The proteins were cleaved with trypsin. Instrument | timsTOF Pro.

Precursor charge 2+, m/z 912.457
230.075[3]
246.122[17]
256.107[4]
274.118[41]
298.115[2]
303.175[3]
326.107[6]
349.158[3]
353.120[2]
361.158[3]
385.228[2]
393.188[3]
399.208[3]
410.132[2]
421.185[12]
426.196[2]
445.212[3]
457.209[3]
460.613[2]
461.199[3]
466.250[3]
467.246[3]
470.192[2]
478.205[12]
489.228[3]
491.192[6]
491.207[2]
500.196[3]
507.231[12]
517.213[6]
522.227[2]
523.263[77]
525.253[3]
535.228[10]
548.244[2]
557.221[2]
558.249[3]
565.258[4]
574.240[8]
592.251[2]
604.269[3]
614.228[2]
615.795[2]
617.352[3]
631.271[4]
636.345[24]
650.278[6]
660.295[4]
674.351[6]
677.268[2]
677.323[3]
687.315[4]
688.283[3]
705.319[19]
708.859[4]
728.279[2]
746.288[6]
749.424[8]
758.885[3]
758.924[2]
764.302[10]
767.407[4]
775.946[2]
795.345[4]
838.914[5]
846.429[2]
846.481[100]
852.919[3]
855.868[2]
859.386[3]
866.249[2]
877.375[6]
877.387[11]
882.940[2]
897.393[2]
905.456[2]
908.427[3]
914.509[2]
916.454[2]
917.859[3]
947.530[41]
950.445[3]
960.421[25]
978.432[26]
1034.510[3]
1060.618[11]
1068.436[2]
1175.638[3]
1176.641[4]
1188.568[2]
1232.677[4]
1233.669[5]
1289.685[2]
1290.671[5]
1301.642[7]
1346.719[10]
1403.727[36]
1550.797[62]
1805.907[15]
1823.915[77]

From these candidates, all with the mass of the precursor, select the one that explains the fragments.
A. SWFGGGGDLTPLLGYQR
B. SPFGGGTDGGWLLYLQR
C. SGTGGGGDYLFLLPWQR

A, that is, SWFGGGGDLTPLLGYQR.

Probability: 99%
Fragment matches: 846.481: y7, 523.263: y4, 1823.915: prec, 1550.797: y15, 947.530: y8, 274.118: b2, 1403.727: y14, 978.432: b10, 960.421: b10-H2O, 636.345: y5, 246.122: a2, 421.185: b3, 478.205: b4, 507.231: a5, 1060.618: y9, 877.387: b9, 1346.719: y13, 764.302: b8, 535.228: b5, 574.240: b6-H2O, 749.424: y6, 1301.642: b13, 517.213: b5-H2O, 746.288: b8-H2O, 1176.641: y10 iso1, 256.107: b2-H2O, 631.271: b7-H2O, 1232.677: y11, 393.188: a3, 1175.638: y10, 859.386: b9-H2O, 303.175: y2, 230.075: internal GGD, 592.251: b6, 1188.568: b12, 1289.685: y12